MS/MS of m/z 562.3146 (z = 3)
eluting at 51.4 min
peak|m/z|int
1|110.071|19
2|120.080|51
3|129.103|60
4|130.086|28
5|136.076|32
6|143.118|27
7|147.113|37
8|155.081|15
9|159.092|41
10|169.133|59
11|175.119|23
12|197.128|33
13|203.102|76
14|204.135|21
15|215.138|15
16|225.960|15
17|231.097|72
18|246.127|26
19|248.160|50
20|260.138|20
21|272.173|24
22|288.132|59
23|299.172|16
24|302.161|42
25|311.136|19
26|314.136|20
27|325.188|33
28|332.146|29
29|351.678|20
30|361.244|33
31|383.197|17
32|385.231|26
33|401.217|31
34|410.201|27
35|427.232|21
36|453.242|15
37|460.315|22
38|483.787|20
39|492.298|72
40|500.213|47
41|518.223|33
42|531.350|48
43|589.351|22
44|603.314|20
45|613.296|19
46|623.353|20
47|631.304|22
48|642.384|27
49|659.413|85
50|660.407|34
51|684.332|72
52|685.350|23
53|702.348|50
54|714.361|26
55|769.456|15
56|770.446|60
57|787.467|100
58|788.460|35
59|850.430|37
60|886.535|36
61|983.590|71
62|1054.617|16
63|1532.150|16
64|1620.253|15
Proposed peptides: {"TETWIAPVQQAVITK": "high"}
PTMs: none
Monoisotopic mass: 1683.9196 Da
Precursor error: +1.4 ppm
Intensity explained: 74%
Bonds covered: 13 of 14
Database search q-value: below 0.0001
Observed mass: 1683.922 Da
Marked peaks: 129.103 y1-H2O, 130.086 y1-NH3, 147.113 y1, 159.092 Imm-W, 169.133 internal PV-CO, 197.128 internal PV, 203.102 a2, 215.138 internal IT, 231.097 b2, 248.160 y2, 260.138 internal TW-CO, 288.132 internal TW, 299.172 internal QAV, 314.136 b3-H2O, 325.188 internal PVQ, 332.146 b3, 361.244 y3, 385.231 y7-H2O++, 401.217 internal TWI, 427.232 internal VQQA, 453.242 internal PVQQ, 460.315 y4, 483.787 y9-NH3++, 492.298 y9++, 500.213 b4-H2O, 518.223 b4, 531.350 y5, 603.314 a5, 613.296 b5-H2O, 623.353 internal PVQQAV, 631.304 b5, 642.384 y6-NH3, 659.413 y6, 684.332 b6-H2O, 702.348 b6, 769.456 y7-H2O, 770.446 y7-NH3, 787.467 y7, 886.535 y8, 983.590 y9, 1054.617 y10

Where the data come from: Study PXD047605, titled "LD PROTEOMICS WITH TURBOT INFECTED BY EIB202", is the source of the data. The material is from Scophthalmus maximus. Recorded for this sample: material: liver lipid droplets; time: 48 hours post-injection; treatment: PBS injection (control). The enzyme used for digestion was trypsin. Which instrument and fragmentation? Q Exactive HF and HCD.